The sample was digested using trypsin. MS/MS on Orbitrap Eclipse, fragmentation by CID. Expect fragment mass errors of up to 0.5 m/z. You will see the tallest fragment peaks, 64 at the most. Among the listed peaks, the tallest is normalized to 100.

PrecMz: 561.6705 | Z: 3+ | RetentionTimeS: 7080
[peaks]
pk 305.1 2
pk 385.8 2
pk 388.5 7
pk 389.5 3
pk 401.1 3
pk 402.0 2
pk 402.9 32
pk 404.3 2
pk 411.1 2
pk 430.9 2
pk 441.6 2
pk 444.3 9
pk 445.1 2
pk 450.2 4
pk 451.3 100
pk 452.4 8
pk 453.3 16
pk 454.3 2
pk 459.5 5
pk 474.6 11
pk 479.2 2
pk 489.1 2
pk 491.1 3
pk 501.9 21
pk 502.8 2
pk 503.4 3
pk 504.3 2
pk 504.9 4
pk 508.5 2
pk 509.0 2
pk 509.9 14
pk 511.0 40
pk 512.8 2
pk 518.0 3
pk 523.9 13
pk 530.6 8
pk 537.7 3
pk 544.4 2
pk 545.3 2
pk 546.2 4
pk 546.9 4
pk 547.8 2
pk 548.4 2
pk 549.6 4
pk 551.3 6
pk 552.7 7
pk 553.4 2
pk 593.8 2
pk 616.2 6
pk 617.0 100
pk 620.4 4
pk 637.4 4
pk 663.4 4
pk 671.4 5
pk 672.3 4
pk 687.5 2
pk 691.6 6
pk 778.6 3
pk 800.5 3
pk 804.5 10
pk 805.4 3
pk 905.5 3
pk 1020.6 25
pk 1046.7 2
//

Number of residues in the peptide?
Length: 9 residues.

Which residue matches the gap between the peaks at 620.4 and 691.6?
The separation is 71.2, consistent with alanine (A) at residue mass 71.0.

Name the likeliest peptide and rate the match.
(+304.21)-WEALTDVLK(+304.21) - high

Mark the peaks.
451.3,y1
778.6,y4
620.4,b2
691.6,b3
804.5,b4
402.9,b4^2
905.5,b5
453.3,b5^2
1020.6,b6
511.0,b6^2
617.0,b8^2
444.3,b5-H2O^2
501.9,b6-H2O^2
452.4,y1 M+1
805.4,b4 M+1